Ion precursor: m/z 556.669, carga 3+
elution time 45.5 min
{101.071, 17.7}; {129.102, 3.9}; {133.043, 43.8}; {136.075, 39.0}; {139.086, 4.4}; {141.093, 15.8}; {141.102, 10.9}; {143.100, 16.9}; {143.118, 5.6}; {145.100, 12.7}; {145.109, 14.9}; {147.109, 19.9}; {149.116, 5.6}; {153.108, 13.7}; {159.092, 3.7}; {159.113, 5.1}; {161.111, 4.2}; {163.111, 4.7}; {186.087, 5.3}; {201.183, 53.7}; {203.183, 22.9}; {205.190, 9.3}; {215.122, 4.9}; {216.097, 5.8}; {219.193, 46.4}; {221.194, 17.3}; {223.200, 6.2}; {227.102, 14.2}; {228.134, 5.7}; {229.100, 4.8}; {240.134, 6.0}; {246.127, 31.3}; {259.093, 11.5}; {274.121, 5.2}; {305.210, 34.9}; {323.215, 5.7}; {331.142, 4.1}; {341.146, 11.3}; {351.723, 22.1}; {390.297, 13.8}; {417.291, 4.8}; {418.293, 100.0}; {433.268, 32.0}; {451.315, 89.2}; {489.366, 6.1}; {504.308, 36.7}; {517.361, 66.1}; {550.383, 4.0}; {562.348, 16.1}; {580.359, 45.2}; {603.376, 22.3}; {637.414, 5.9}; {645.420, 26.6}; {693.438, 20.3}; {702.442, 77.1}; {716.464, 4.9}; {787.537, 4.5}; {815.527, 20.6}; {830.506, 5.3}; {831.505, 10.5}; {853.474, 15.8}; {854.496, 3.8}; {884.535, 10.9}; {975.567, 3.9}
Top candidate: (itraq8)-LVQGLC(cam)LEK(itraq8) (near certain)
Molecular formula: C60[13C]14H130N18[15N]2O20S; Calculated monoisotopic mass: 1666.9901 Da; Backbone bonds with an ion: 8 of 8; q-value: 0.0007; Measured neutral mass: 1666.985 Da
Peak identities: {"101.071": "immonium Q", "133.043": "immonium C(cam)", "186.087": "internal-QG", "228.134": "internal-VQ", "246.127": "internal-LC(cam)-CO", "274.121": "internal-LC(cam)", "305.210": "tag ion", "331.142": "internal-GLC(cam)", "390.297": "a1+", "418.293": "b1+", "451.315": "y1+", "489.366": "a2+", "517.361": "b2+", "562.348": "y2-H2O+", "580.359": "y2+", "645.420": "b3+", "693.438": "y3+", "702.442": "b4+", "815.527": "b5+", "853.474": "y4+", "975.567": "b6+"}

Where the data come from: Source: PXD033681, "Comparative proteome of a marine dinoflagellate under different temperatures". Taxon: Prorocentrum donghaiense. Sample conditions: material: cells; medium: K medium in filtered seawater (30 psu); itraq mix: 19, 22, 25 and 28 °C, two biological replicates each. Protease: trypsin. Data were collected with HCD fragmentation on Q Exactive.